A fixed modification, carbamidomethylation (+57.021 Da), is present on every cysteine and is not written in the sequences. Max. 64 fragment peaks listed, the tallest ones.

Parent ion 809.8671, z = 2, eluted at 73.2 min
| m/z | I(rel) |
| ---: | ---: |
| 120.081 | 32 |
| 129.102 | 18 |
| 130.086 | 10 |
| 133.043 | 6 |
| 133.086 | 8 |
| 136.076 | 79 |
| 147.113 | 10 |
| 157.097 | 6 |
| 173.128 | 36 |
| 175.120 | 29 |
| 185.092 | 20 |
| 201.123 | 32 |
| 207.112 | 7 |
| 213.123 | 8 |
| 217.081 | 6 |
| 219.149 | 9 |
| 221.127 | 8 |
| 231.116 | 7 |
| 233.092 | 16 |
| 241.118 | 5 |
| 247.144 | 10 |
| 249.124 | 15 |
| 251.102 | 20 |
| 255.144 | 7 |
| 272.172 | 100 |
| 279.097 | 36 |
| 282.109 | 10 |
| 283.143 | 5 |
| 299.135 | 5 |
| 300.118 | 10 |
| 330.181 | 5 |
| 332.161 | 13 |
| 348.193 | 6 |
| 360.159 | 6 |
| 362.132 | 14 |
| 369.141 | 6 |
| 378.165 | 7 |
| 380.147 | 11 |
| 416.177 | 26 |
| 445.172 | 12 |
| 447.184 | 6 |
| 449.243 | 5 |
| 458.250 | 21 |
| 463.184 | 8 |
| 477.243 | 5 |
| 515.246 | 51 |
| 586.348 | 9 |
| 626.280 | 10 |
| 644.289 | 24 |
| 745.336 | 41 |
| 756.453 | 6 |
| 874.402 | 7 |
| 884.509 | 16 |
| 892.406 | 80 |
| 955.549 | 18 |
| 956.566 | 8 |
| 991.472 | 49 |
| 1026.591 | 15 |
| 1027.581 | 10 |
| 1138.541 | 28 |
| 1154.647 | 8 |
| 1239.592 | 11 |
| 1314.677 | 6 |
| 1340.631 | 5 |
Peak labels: {"120.081": "Imm-F", "129.102": "y1-H2O+", "130.086": "y1-NH3+", "136.076": "Imm-Y", "147.113": "y1+", "217.081": "int. DT", "219.149": "int. FV-CO", "221.127": "int. TF-CO", "247.144": "int. FV", "249.124": "int. TF", "251.102": "a2+", "279.097": "b2+", "330.181": "int. TFV-H2O", "348.193": "int. TFV", "362.132": "b3-H2O+", "369.141": "int. VN(-17.03)GD", "378.165": "int. FTE", "380.147": "b3+", "416.177": "y4+", "449.243": "int. TTFV", "463.184": "b4-H2O+", "515.246": "y5+", "626.280": "y6-H2O+", "644.289": "y6+", "745.336": "y7+", "874.402": "b7+", "892.406": "y8+", "991.472": "y9+", "1138.541": "y10+", "1239.592": "y11+", "1340.631": "y12+"}
Best match: YDTTFVFTEVN(-17.03)GDK, likely, 70%
Measured neutral mass: 1617.720 Da

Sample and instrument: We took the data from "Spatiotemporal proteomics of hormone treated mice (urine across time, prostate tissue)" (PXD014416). This one is from Mus musculus. The digestion used trypsin. Fragment spectra were generated by HCD and measured on Q Exactive.